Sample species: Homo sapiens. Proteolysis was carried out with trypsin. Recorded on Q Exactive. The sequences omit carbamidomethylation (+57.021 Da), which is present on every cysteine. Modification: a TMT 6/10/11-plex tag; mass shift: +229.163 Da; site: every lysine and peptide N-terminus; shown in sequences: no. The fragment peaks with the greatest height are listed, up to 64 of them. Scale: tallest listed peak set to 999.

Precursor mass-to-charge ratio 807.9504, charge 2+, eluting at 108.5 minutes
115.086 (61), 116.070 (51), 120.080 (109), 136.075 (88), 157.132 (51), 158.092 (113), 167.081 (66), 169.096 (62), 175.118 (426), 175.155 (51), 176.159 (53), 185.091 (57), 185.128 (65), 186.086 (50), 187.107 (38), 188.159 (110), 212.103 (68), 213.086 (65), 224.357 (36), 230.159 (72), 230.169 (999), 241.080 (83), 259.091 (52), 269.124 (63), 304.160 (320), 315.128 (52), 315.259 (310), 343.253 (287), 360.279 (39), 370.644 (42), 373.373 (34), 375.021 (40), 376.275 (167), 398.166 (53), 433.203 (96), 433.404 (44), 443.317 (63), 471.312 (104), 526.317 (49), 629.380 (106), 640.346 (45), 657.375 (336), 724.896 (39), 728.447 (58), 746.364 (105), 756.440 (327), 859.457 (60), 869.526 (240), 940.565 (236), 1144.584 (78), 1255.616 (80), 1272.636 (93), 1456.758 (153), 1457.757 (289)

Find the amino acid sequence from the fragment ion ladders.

Precursor: m/z 807.9504; charge: 2+; neutral mass: 1613.886 Da.

Starting from water plus a proton (19.018), the y series reads from the C-terminus:
y1 175.118: +156.100 = R
y2 304.160: +129.042 = E
y3 433.203: +129.043 = E
y? 746.364: +313.161 = a gap, left open
y? 859.457: +113.093 = L/I
y? 1144.584: +285.127 = possibly E + R (order not shown)
y? 1272.636: +128.052 = Q
The whole peptide (MH+) lies 342.26 above the last y ion, matching L/I with the terminal +229.16

b ions: N-terminus first, starting mass one proton (1.007):
b1 343.253: +342.246 = L/I with the terminal +229.16
b2 471.312: +128.059 = Q
b? 657.375: +186.063 = possibly W, or A + D, or E + G (order not shown)
b? 756.440: +99.065 = V
b? 869.526: +113.086 = L/I
b? 940.565: +71.039 = A

b 940.565 plus y 433.203 differs from the neutral mass plus two protons by 242.13 = possibly E + L/I (order not shown)

That gives LQ[186.063 Da]VLA[242.13 Da]EER; these steps do not settle the rest. Each L may be isoleucine.

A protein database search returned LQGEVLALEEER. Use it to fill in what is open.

186.063: GE, 186.064 by calculation
242.13: LE, 242.127 by calculation
Total: 1613.883 Da calculated, 1613.886 Da from the precursor.

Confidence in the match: firm, 99%
Annotation: tag ion 230.17; y1 175.12; b4 657.38; b5 756.44; y2 304.16; a1 315.26; b1 343.25; b6 869.53; b7 940.57; y1-NH3 158.09; a4 629.38; y6 746.36; b2 471.31; y3 433.20; y11 1272.64; int. EE-H2O 241.08; y11-NH3 1255.62; y10 1144.58; int. LA 185.13; a2 443.32; y7 859.46; a5 728.45; int. EE 259.09; int. QGE 315.13; int. LA-CO 157.13; int. QG 186.09; b4-NH3 640.35